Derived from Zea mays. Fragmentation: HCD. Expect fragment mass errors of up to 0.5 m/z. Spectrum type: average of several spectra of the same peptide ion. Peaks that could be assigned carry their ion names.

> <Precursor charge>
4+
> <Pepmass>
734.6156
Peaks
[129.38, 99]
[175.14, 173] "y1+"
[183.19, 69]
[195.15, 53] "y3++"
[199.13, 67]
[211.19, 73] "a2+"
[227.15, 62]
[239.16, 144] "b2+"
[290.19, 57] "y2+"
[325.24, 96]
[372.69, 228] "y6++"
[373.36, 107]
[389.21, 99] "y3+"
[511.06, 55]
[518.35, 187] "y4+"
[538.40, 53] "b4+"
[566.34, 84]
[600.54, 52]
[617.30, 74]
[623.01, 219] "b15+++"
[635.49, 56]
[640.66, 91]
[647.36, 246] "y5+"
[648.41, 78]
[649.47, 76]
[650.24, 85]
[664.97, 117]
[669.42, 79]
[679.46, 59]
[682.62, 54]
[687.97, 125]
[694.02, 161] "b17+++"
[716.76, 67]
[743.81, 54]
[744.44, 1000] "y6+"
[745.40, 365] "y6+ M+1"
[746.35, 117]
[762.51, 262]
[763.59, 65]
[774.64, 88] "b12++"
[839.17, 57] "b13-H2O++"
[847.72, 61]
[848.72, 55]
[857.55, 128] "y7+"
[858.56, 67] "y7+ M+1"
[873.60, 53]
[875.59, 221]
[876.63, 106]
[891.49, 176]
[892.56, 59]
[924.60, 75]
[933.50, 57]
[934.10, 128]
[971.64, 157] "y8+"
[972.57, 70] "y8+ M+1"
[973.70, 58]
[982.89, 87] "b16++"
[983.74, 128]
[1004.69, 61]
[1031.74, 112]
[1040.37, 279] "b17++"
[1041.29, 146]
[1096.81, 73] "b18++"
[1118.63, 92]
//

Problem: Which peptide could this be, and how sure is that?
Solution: HTIWKEEMELIHFGNVNLPEEVDR
Estimated probability: 0.99
Other contenders: none